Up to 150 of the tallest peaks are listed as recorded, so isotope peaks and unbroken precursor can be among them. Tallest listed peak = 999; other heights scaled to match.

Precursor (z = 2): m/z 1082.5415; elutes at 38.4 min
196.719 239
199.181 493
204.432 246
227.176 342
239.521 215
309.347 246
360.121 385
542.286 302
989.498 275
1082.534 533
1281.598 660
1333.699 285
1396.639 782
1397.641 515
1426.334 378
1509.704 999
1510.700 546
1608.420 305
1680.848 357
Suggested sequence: LIEEGILDYEDLTENELR, 90%
Error: +4.7 ppm; Matched intensity: 61%; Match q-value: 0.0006; Precursor neutral mass: 2163.068 Da; Stretches of unproven order: E3-G5, Y9-E10, D11-R18
Interpreted peaks:
- 199.181: a2
- 227.176: b2
- 542.286: b5
- 989.498: y8
- 1281.598: y10
- 1396.639: y11
- 1397.641: y11 iso1
- 1509.704: y12
- 1510.700: y12 iso1

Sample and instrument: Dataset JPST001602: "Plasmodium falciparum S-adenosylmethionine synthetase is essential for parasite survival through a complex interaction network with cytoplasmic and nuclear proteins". The sample: organism: Plasmodium falciparum; strain: NF54; extract: streptavidin pull-down of biotinylated proteins; method: nanoLC-MS/MS Orbitrap Exploris 480 DDA positive mode. Peptides were produced with trypsin as the protease. Frag. method: HCD.